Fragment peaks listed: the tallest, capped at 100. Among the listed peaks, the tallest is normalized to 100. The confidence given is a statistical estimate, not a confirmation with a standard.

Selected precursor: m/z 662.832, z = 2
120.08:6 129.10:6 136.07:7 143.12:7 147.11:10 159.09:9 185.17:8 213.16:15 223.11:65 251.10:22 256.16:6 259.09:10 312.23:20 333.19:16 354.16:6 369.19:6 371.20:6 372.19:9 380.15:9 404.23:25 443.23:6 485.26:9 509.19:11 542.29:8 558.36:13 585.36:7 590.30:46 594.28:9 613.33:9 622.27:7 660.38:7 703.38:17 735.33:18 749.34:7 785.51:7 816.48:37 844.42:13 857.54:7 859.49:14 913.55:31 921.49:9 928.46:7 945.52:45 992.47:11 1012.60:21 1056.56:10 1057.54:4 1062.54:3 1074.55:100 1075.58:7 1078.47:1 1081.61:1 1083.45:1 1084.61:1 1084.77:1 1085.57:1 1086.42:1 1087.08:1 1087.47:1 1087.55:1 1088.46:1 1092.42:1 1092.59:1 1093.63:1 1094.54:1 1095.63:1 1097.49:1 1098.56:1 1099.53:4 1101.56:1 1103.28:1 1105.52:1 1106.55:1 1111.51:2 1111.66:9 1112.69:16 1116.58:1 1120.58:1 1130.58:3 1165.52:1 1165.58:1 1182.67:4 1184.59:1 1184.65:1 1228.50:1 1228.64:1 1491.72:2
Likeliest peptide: SYEELLWAWK (0.99)
Mods: none
Elemental formula: C65H89N13O17
Monoisotopic mass: 1323.6499 Da
Bonds covered: 8 of 9
Peak annotations: y1-H2O at 129.10, y1 at 147.11, immonium W at 159.09, a2 at 223.11, b2 at 251.10, internal EE at 259.09, y2 at 333.19, b3 at 380.15, y3 at 404.23, internal EELL at 485.26, b4 at 509.19, y4 at 590.30, b5 at 622.27, y5 at 703.38, y6 at 816.48, y7 at 945.52, b8 at 992.47, y8-H2O at 1056.56, y8-NH3 at 1057.54, y8 at 1074.55

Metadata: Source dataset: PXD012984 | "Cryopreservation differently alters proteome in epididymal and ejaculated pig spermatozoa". Sample species: Sus scrofa domesticus. Digested with trypsin. The instrument was TripleTOF 5600.